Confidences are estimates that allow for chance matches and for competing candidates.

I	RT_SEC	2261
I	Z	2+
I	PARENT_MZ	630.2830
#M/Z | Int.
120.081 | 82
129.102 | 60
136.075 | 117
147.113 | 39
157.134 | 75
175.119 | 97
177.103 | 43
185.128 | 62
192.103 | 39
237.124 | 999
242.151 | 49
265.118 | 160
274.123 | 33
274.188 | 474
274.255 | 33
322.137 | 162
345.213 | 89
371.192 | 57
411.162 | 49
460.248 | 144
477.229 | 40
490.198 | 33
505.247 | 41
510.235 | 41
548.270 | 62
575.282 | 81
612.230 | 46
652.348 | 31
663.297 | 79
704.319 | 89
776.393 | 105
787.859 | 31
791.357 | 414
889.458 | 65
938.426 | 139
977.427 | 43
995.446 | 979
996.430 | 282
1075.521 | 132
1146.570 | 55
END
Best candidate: TYGFSEDADVR, confident, 99%
Modifications: none
Elemental formula: C54H78N14O21
Measured neutral mass: 1258.551 Da
Annotation: 120.081 (Imm-F); 136.075 (Imm-Y); 175.119 (y1); 237.124 (a2); 265.118 (b2); 274.188 (y2); 322.137 (b3); 460.248 (y4); 575.282 (y5); 704.319 (y6); 791.357 (y7); 938.426 (y8); 977.427 (y9-H2O); 995.446 (y9)

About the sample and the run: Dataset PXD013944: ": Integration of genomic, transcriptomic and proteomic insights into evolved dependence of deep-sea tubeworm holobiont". The sample: organism: Paraescarpia echinospica with endosymbiont; material: trophosome; setting: deep-sea cold seep. Cleavage enzyme: trypsin. Data acquired on LTQ Orbitrap.